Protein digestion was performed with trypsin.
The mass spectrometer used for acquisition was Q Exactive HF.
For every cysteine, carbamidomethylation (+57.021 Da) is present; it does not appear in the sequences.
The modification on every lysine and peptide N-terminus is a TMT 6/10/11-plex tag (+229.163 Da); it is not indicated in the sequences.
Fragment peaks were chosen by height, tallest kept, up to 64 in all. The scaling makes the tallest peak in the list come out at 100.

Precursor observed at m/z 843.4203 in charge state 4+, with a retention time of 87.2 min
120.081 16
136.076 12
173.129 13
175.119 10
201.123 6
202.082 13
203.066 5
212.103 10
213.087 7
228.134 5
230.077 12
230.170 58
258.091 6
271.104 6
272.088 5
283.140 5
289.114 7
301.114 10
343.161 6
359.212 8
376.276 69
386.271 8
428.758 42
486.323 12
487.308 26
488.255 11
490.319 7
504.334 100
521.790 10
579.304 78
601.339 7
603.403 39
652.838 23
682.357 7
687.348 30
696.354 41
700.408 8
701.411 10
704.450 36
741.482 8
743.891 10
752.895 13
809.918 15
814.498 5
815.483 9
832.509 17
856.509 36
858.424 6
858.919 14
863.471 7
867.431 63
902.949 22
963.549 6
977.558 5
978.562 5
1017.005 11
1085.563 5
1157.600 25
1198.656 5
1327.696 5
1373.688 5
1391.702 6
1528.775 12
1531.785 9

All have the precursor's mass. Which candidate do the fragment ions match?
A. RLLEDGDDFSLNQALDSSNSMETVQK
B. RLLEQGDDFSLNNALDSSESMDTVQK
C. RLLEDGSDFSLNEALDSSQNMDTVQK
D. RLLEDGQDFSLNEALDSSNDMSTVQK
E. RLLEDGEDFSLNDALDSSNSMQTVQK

Candidate E: RLLEDGEDFSLNDALDSSNSMQTVQK. Matched b and y fragment ions: 8 for A, 6 for B, 8 for C, 8 for D and 21 for E.

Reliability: probable
Fragment assignments: 504.334 y2, 579.304 b8²⁺, 376.276 y1, 867.431 b13²⁺, 230.170 cleaved tag, 428.758 b5²⁺, 696.354 b10²⁺, 603.403 y3, 704.450 y4, 856.509 b5, 687.348 b10-H2O²⁺, 487.308 y2-NH3, 1157.600 b8, 652.838 b9²⁺, 902.949 b14²⁺, 832.509 y5, 120.081 imm(F), 809.918 b12²⁺, 858.919 b13-NH3²⁺, 752.895 b11²⁺, 202.082 internal SN, 173.129 internal SL-CO, 230.077 internal ND, 486.323 y2-H2O, 1017.005 b16²⁺, 521.790 b7²⁺, 743.891 b11-H2O²⁺, 301.114 internal NDA, 815.483 y5-NH3, 386.271 b1, 741.482 b4, 289.114 internal SSN, 858.424 b13-H2O²⁺, 201.123 internal SL, 963.549 y6, 343.161 internal LND, 271.104 internal SSN-H2O, 1391.702 b10, 203.066 internal DS, 228.134 internal LN, 814.498 y5-H2O, 1373.688 b10-H2O